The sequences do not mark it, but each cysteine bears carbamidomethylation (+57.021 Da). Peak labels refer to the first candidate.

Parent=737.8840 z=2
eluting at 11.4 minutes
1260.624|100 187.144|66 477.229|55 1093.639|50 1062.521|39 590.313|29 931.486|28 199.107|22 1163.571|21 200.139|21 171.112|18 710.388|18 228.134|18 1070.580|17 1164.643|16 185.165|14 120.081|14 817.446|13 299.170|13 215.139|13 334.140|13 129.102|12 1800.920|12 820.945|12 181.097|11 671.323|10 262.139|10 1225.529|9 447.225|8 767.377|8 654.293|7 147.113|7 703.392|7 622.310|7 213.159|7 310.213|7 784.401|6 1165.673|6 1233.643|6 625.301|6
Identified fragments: 129.10 [y_1-H2O] | 147.11 [y_1] | 171.11 [int. PT-CO] | 181.10 [int. PT-H2O] | 187.14 [a_2] | 199.11 [int. PT] | 200.14 [int. NL-CO] | 215.14 [b_2] | 228.13 [int. NL] | 262.14 [y_2] | 477.23 [y_4] | 590.31 [y_5] | 703.39 [y_6] | 817.45 [y_7] | 931.49 [y_8] | 1062.52 [y_9] | 1163.57 [y_10] | 1260.62 [y_11]
Proposed sequence: TLPTMNNLISQDK
How sure: 0.99
Mods: none
Chemical formula: C62H107N17O22S
Monoisotopic mass: 1473.7497 Da
Bond coverage: 10 of 12
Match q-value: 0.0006

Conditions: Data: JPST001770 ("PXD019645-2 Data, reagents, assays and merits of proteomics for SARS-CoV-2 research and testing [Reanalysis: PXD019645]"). enzyme=trypsin. What were the spectra measured on? Orbitrap Fusion Lumos.